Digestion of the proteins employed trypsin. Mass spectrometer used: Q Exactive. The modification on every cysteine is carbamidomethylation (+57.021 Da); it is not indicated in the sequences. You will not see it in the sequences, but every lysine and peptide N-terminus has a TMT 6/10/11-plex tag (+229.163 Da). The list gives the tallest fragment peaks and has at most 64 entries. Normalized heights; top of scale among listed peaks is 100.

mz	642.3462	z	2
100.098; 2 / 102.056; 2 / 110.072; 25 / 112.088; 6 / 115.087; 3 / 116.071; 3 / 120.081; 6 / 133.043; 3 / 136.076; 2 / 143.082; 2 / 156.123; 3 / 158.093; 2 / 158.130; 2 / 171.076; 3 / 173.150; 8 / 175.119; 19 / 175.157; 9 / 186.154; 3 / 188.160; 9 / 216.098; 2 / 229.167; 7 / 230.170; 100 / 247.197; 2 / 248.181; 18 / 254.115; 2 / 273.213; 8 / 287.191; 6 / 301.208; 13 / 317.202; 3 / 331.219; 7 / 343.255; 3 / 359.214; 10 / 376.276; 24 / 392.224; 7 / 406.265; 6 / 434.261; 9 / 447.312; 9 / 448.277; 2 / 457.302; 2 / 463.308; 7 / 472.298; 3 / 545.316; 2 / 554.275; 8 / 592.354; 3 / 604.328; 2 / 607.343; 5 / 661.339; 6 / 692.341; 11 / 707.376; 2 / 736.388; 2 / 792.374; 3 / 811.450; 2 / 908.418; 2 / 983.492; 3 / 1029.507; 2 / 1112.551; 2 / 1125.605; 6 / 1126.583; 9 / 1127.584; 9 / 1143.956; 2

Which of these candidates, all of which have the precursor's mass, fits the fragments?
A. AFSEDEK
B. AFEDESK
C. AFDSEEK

B, sequence AFEDESK. Count of matched b and y ions: 5 for A, 9 for B and 5 for C.

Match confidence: 99%
Annotated peaks: 102.056: imm(E); 120.081: imm(F); 230.170: intact tag; 273.213: a1+; 301.208: b1+; 376.276: y1+; 448.277: b2+; 463.308: y2+; 592.354: y3+; 692.341: b4+; 707.376: y4+; 908.418: b6+; 983.492: y6+